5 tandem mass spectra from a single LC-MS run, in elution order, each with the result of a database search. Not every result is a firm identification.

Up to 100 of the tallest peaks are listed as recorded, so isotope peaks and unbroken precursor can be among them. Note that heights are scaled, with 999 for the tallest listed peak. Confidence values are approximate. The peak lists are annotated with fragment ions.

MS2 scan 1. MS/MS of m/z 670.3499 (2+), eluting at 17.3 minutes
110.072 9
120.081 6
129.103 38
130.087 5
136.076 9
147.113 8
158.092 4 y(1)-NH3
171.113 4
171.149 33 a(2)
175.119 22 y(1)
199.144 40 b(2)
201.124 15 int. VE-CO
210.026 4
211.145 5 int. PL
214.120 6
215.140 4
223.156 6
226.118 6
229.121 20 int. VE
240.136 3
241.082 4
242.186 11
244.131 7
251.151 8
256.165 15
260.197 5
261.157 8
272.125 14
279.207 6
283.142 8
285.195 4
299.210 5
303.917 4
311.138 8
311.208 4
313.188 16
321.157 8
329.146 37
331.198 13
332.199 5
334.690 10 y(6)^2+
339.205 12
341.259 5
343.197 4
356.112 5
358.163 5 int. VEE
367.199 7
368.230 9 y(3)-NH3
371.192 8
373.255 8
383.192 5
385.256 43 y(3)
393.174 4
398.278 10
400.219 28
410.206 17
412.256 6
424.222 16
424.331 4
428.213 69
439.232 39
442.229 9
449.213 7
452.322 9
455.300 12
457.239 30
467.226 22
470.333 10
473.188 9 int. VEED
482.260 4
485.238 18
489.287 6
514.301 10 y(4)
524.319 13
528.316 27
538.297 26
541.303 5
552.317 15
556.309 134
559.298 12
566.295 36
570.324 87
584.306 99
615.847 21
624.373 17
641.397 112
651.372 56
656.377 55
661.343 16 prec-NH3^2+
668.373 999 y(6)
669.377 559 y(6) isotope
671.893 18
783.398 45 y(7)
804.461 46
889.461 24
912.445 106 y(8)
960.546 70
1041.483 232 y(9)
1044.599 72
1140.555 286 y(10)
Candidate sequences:
1) VVVEEDPGEPLR as its M+1 isotope - confident, 99%
Modifications: none | Source protein: Ubiquinone biosynthesis O-methyltransferase, mitochondrial (COQ3, A0A7S0V4E2)

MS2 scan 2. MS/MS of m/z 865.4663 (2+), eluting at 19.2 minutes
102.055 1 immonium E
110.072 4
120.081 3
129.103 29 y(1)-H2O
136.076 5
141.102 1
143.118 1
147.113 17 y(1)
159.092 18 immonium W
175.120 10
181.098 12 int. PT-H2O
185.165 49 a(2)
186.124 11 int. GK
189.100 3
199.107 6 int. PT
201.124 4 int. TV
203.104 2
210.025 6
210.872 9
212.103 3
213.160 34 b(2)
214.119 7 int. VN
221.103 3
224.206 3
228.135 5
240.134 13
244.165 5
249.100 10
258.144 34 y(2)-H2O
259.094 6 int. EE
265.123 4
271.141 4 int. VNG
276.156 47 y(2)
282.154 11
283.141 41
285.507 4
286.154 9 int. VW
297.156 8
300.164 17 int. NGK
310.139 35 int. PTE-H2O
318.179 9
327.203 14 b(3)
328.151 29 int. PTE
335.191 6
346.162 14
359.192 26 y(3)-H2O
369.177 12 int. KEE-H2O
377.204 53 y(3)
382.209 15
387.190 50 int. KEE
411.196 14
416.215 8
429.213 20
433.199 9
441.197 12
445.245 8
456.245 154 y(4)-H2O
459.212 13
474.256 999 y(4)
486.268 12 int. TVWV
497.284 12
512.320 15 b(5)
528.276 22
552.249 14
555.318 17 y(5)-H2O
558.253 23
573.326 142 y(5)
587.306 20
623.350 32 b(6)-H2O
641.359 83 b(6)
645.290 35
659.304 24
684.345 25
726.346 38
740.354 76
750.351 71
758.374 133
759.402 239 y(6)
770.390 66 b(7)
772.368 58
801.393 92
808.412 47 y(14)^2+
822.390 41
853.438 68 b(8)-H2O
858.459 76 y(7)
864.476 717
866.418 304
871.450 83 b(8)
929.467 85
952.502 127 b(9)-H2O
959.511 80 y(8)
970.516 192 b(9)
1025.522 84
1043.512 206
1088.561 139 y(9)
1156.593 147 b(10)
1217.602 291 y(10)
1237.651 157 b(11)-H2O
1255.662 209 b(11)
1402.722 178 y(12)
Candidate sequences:
1) IVNGKEETVWVPTEK as its M+1 isotope - confident, 99%
Modifications: none | Source protein: Alpha-1,4 glucan phosphorylase (PPAR00522_LOCUS10682, A0A7S0V133)

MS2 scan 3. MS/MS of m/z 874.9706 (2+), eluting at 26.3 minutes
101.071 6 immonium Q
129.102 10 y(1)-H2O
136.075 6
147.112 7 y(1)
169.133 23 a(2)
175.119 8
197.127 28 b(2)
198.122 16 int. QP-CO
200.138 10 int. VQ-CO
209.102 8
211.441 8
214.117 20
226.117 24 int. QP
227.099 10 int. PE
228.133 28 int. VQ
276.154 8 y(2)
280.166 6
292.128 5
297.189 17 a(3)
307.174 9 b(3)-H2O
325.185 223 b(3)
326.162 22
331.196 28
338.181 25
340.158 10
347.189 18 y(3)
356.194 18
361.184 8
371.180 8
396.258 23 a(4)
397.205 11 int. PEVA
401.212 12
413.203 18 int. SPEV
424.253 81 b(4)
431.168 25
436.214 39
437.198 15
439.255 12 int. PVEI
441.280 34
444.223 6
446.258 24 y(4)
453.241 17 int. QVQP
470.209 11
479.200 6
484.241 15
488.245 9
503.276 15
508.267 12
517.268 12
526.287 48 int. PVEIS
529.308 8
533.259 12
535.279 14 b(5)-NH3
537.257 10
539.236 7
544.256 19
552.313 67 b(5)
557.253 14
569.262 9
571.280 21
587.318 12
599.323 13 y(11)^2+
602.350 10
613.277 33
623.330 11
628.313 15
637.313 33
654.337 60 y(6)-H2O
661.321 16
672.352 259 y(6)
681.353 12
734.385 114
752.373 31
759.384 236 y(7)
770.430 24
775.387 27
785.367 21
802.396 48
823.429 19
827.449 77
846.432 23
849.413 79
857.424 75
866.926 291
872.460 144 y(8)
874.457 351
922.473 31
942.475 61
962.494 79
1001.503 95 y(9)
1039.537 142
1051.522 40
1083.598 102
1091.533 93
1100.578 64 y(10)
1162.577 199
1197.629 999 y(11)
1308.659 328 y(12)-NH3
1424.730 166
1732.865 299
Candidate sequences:
1) PVQVQPVEISPEVAEK - confident, 99%
Modifications: none | Source protein: PB1 domain-containing protein (PPAR00522_LOCUS13407, A0A7S0V5M7)

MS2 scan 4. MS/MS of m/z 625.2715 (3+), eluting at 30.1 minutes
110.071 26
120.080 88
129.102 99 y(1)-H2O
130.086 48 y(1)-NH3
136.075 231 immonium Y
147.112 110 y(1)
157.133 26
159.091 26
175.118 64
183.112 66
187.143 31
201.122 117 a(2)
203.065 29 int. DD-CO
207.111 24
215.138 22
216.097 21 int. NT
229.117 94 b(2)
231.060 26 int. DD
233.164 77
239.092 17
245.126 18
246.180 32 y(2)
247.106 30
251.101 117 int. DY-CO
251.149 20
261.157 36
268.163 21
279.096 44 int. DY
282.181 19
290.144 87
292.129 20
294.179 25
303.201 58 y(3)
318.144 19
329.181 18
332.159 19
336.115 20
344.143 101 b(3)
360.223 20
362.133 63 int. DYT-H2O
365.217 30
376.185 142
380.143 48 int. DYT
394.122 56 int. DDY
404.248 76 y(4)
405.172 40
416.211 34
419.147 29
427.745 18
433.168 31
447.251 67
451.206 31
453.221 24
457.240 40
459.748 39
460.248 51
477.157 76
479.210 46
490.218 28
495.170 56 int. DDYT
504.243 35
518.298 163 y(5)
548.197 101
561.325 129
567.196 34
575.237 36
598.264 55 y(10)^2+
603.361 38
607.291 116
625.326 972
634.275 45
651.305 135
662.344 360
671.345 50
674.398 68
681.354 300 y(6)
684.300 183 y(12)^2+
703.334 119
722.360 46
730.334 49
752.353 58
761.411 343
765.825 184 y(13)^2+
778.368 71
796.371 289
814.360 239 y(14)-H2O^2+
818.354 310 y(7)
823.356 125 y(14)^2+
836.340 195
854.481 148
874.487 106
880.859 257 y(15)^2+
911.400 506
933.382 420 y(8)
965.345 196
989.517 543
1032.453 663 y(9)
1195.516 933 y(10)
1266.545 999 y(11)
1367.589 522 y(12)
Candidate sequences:
1) LDDYTAYVDDYNTGVK, carrying a sodium ion in place of a proton (+21.982 Da) at an undetermined site - probable, 90%
Source protein: Uncharacterized protein (PPAR00522_LOCUS10673, A0A7S0UX02)

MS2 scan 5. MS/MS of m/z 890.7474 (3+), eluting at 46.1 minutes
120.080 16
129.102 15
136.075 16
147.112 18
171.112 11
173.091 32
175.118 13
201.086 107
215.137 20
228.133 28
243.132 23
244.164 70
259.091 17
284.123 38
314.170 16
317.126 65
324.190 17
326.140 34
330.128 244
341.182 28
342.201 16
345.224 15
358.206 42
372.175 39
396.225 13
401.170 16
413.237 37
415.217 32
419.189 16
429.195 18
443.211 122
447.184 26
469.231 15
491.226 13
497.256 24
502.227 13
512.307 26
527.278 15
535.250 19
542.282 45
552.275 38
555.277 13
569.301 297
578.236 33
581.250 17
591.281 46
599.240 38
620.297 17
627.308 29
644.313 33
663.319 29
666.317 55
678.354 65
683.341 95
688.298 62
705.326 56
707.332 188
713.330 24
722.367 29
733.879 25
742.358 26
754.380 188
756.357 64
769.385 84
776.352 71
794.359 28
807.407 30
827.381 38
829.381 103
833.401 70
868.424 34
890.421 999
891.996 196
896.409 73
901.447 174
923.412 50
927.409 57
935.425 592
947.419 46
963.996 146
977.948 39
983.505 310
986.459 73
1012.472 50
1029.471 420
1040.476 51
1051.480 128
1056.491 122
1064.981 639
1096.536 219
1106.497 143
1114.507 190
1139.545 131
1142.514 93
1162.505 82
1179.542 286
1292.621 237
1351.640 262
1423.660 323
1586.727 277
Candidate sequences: not identified

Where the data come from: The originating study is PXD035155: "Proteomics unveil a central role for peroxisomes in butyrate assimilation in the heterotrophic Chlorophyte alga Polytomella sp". Species: Polytomella sp. SAG 198.80. The sample: strain: SAG 198.80; material: cells; medium: HAP medium with acetate (1 gC/L); time: exponential growth phase. Peptides were generated by digestion with trypsin. Instrument of acquisition: Q Exactive HF.